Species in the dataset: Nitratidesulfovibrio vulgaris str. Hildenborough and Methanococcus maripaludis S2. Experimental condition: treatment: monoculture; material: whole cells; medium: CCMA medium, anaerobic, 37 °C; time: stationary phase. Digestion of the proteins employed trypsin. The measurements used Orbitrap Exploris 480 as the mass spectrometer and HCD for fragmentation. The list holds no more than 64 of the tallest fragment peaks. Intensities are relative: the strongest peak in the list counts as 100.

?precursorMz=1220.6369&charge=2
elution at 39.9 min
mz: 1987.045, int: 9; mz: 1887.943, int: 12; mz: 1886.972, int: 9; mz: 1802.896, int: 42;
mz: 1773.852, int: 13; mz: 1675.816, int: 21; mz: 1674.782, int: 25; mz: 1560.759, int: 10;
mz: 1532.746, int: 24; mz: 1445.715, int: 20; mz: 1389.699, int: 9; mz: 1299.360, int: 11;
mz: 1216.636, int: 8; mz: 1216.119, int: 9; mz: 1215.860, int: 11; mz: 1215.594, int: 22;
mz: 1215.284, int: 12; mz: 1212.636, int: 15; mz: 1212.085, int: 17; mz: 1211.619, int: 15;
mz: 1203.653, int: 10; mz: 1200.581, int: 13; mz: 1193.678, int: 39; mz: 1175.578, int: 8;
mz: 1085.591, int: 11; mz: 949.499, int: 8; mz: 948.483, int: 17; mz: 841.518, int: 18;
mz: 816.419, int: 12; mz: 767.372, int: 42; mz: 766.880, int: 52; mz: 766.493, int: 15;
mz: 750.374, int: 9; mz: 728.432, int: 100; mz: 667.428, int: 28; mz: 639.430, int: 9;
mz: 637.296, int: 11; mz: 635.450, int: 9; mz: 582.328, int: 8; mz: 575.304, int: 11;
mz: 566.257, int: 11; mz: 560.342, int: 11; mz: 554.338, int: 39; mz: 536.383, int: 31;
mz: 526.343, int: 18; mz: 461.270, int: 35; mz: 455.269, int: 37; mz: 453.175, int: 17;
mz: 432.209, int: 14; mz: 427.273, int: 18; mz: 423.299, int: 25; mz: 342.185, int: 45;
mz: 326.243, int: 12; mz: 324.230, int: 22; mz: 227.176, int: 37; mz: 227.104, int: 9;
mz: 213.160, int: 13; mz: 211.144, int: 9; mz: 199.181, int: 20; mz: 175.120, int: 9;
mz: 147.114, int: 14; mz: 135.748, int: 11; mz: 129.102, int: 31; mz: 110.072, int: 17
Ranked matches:
1. MPLIVLVDNGSTDEDIPAVSQVK | 99%
Modified residues: none
Theoretical neutral mass: 2439.2567 Da
Precursor mass error: +1.0 ppm
Explained intensity: 49%
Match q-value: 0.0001
Protein: Phosphoesterase, RecJ-like:RNA binding S1:OB-fold nucleic acid binding domain Related protein (MMP1314, Q6LXN5)
Position in protein: 438-460
Stretches of unproven order: M1-L3, D8-N9, G10-D13, E14-D15, P17-A18, S20-V22
Peak assignments:
mz,ion
147.114,y1
461.270,y4
560.342,y5
728.432,y7
841.518,y8
1085.591,y10
1445.715,y14
1674.782,y16
1773.852,y17
342.185,b3
455.269,b4
554.338,b5
667.428,b6
766.493,b7
129.102,y1-18
427.273,a4
526.343,a5
639.430,a6
1211.619,precursor-18(2+)
324.230,int. PLI
326.243,int. LIV
423.299,int. PLIV
536.383,int. PLIVL
582.328,int. PAVSQV
635.450,int. PLIVLV